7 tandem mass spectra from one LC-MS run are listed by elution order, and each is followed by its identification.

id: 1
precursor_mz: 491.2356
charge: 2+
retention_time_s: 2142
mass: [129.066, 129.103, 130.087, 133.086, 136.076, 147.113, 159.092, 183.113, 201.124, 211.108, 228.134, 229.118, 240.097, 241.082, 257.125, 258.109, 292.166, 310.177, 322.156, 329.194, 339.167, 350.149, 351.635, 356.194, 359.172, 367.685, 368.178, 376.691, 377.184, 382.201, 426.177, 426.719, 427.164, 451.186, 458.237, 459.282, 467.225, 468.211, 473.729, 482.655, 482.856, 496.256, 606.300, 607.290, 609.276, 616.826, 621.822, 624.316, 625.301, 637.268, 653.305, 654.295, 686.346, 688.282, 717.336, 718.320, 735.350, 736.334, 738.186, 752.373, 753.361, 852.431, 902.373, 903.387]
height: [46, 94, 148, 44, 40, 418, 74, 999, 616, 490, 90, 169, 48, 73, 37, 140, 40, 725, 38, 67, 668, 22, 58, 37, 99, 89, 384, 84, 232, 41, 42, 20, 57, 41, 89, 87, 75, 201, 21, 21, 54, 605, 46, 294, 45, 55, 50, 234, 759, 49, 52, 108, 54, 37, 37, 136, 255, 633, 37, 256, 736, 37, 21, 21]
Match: EVQQ(deam)WYK
Match confidence: 0.85
Alternative assignments: EVQ(deam)QWYK (0.15)
These differ only in where the modification sits.
Ion assignments (first sequence): 625.301 -> y4; 753.361 -> y5; 310.177 -> y2; 339.167 -> b3-H2O; 736.334 -> y5-NH3; 201.124 -> a2; 496.256 -> y3; 211.108 -> b2-H2O; 147.113 -> y1; 607.290 -> y4-H2O; 377.184 -> y5^2; 468.211 -> b4-H2O; 229.118 -> b2; 130.087 -> y1-NH3; 258.109 -> internal QQ(deam); 654.295 -> b5-H2O; 129.103 -> y1-H2O; 228.134 -> internal VQ; 159.092 -> imm W; 136.076 -> imm Y; 292.166 -> y2-H2O; 322.156 -> internal WY-CO; 852.431 -> y6; 350.149 -> internal WY; 426.719 -> y6^2

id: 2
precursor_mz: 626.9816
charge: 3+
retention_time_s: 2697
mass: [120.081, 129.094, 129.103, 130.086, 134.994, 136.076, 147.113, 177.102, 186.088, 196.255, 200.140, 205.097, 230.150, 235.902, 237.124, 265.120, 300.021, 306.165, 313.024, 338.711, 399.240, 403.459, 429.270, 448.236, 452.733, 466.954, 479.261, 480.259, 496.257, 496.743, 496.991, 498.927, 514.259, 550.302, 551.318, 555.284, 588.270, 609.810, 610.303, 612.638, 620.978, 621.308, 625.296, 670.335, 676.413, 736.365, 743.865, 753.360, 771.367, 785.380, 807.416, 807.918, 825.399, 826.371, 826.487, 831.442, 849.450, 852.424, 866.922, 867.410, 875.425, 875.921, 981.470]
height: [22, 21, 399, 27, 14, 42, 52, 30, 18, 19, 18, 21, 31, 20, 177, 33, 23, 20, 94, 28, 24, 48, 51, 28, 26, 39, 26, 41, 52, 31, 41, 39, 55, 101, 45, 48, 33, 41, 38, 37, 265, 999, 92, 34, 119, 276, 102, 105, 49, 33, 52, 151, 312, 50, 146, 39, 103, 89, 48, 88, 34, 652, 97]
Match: KTYFTEKEVQQ(deam)WYK
Match confidence: 0.90
Alternative assignments: KTYFTEKEVQ(deam)QWYK (0.05)
These differ only in where the modification sits.
Ion assignments (first sequence): 621.308 -> parent-NH3^3; 875.921 -> y13^2; 129.103 -> y1-H2O; 825.399 -> y12^2; 620.978 -> parent-H2O^3; 237.124 -> internal TY-CO; 753.360 -> y5; 743.865 -> y11^2; 981.470 -> y7; 625.296 -> y4; 852.424 -> y6; 867.410 -> y13-NH3^2; 514.259 -> b8^2; 496.257 -> y3; 147.113 -> y1; 555.284 -> y8^2; 866.922 -> b13^2; 136.076 -> imm Y; 670.335 -> y10^2; 785.380 -> b12^2; 265.120 -> internal TY; 230.150 -> b2; 130.086 -> y1-NH3; 120.081 -> imm F

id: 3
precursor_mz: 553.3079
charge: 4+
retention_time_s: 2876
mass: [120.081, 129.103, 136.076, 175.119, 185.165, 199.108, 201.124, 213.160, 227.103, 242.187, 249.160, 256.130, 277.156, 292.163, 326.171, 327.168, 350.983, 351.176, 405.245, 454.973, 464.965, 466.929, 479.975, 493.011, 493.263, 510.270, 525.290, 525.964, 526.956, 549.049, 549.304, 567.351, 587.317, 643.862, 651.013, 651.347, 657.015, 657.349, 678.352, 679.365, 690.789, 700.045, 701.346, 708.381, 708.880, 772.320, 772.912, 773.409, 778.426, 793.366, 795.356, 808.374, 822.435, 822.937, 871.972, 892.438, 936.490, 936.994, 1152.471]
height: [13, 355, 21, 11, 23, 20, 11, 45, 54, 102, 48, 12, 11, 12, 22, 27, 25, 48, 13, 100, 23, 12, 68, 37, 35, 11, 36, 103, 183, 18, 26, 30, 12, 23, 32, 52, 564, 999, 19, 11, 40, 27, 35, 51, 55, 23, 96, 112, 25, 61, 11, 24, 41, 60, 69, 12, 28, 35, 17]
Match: LKPEVVEELTRKTYFTEK
Match confidence: 0.90
Alternative assignments: none in contention
Ion assignments: 657.349 -> y16^3 isotope; 657.015 -> y16^3; 129.103 -> y1-H2O; 242.187 -> b2; 871.972 -> y14^2; 822.937 -> y13^2 isotope; 708.880 -> y11^2 isotope; 708.381 -> y11^2; 822.435 -> y13^2; 493.011 -> y16^4; 936.994 -> y15^2 isotope; 493.263 -> y16^4 isotope; 567.351 -> b5; 936.490 -> y15^2; 549.304 -> parent-NH3^4 isotope; 643.862 -> y10^2; 326.171 -> internal PEV; 136.076 -> imm Y; 549.049 -> parent-NH3^4; 120.081 -> imm F; 587.317 -> y9^2

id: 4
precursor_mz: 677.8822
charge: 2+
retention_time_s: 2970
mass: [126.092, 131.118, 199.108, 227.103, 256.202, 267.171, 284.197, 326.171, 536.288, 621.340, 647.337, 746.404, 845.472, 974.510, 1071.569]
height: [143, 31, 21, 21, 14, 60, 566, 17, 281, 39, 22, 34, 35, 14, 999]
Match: (ac)-LKPEVVEELTR
Match confidence: 0.85
Alternative assignments: LK(ac)PEVVEELTR (0.15)
These differ only in where the modification sits.
Ion assignments (first sequence): 1071.569 -> y9; 284.197 -> b2; 536.288 -> y9^2; 267.171 -> b2-NH3; 845.472 -> y7; 746.404 -> y6; 647.337 -> y5; 227.103 -> internal PE; 199.108 -> internal PE-CO; 326.171 -> internal PEV; 256.202 -> a2; 974.510 -> y8

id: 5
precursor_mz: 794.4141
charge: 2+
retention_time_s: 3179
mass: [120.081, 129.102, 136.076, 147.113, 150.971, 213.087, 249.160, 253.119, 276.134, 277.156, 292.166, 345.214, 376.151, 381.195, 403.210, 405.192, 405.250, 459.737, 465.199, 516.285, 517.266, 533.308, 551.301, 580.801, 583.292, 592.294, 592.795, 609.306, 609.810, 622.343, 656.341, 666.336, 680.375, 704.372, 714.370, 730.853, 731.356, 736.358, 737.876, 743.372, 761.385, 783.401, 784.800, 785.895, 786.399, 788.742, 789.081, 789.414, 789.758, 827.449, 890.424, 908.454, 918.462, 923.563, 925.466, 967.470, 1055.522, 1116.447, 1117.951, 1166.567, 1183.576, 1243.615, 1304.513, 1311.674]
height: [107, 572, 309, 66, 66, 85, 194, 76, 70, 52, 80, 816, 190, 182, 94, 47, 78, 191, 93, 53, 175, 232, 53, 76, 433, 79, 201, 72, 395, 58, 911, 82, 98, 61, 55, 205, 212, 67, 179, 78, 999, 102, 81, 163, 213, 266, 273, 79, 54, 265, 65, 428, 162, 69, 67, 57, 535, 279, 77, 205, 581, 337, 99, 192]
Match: IYKQFFPFGDPTK
Match confidence: 0.99
Alternative assignments: none in contention
Ion assignments: 761.385 -> y7; 656.341 -> y11^2; 345.214 -> y3; 1183.576 -> y10; 129.102 -> y1-H2O; 1055.522 -> y9; 583.292 -> y10-H2O^2; 908.454 -> y8; 1243.615 -> b10; 136.076 -> imm Y; 827.449 -> b6; 533.308 -> b4; 786.399 -> parent-NH3^2 isotope; 249.160 -> a2; 1311.674 -> y11; 381.195 -> y7^2; 737.876 -> y12^2; 517.266 -> y5; 785.895 -> parent-NH3^2; 120.081 -> imm F; 680.375 -> b5; 213.087 -> internal DP; 292.166 -> internal YK; 592.294 -> y10^2; 405.250 -> b3; 743.372 -> y7-H2O; 276.134 -> internal QF; 147.113 -> y1; 516.285 -> b4-NH3; 551.301 -> internal KQFF; 277.156 -> b2

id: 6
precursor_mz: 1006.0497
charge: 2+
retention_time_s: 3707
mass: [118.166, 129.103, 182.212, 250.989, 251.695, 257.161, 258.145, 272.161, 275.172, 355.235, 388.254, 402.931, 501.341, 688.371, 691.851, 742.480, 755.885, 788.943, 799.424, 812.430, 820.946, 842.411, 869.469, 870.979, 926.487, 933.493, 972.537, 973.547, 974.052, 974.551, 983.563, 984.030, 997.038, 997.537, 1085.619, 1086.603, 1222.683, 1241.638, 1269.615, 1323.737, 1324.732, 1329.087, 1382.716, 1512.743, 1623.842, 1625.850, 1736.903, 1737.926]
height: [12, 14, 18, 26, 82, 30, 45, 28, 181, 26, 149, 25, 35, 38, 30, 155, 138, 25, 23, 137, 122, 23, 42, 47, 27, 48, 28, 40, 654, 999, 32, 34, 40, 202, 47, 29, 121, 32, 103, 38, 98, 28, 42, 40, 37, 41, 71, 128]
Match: TGLVGM(ox)LTHLDDLQLIQK
Match confidence: 0.99
Alternative assignments: none in contention
Ion assignments: 974.551 -> parent-CH4SO^2 isotope; 974.052 -> parent-CH4SO^2; 997.537 -> parent-NH3^2; 275.172 -> y2; 742.480 -> y6; 388.254 -> y3; 755.885 -> b14^2; 812.430 -> b15^2; 820.946 -> y14^2; 1222.683 -> y10; 1269.615 -> b12; 1736.903 -> b16; 1085.619 -> y9; 258.145 -> y2-NH3; 1382.716 -> b13; 997.038 -> parent-H2O^2; 688.371 -> b7; 1323.737 -> y11; 1623.842 -> b15; 501.341 -> y4; 257.161 -> y2-H2O; 691.851 -> b13^2; 972.537 -> y8; 272.161 -> b3; 926.487 -> b9; 355.235 -> internal LQL; 788.943 -> y14-CH4SO^2; 129.103 -> y1-H2O

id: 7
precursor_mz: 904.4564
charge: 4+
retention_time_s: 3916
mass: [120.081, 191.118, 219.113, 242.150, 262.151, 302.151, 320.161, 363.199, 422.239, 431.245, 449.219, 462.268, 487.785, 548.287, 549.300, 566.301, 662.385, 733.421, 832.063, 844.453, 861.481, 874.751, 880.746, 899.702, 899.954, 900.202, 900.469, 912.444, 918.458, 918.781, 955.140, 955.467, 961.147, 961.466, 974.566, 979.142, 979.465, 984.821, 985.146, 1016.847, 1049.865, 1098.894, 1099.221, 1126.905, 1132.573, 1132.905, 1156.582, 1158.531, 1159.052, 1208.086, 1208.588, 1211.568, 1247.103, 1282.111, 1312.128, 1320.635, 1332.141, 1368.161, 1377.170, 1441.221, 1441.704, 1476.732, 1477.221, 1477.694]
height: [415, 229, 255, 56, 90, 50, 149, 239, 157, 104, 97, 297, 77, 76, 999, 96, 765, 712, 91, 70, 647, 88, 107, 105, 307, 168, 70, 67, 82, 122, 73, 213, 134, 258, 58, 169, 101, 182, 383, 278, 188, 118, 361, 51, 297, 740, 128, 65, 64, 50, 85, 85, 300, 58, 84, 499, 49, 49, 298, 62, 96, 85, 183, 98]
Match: FATFVFNVFDENKDGRIEFSEFIQALSVTSR picked at isotope +1
Match confidence: 0.90
Alternative assignments: none in contention
Ion assignments: 549.300 -> y5; 662.385 -> y6; 1132.905 -> y29^3 isotope; 733.421 -> y7; 861.481 -> y8; 1320.635 -> b22^2; 120.081 -> imm F; 1099.221 -> y28^3 isotope; 899.954 -> parent-NH3^4; 1247.103 -> b21^2; 1377.170 -> b23^2; 1132.573 -> y29^3; 462.268 -> y4; 1016.847 -> y26^3; 219.113 -> b2; 363.199 -> y3; 191.118 -> a2; 1049.865 -> y27^3; 1477.221 -> b25^2 isotope; 984.821 -> b25^3; 900.202 -> parent-NH3^4 isotope; 422.239 -> y8-H2O^2; 320.161 -> b3; 961.147 -> b24^3; 1098.894 -> y28^3; 880.746 -> b22^3; 899.702 -> parent-H2O^4; 431.245 -> y8^2; 449.219 -> b4-H2O; 566.301 -> b5; 262.151 -> y2; 1476.732 -> b25^2; 1312.128 -> b22-NH3^2; 918.458 -> b23^3; 487.785 -> y9^2; 548.287 -> b5-H2O; 844.453 -> y8-NH3; 974.566 -> y9; 242.150 -> internal IQ; 302.151 -> b3-H2O; 1368.161 -> b23-H2O^2

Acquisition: The sample originates from Homo sapiens. The digest was prepared with trypsin. The fragmentation method was HCD.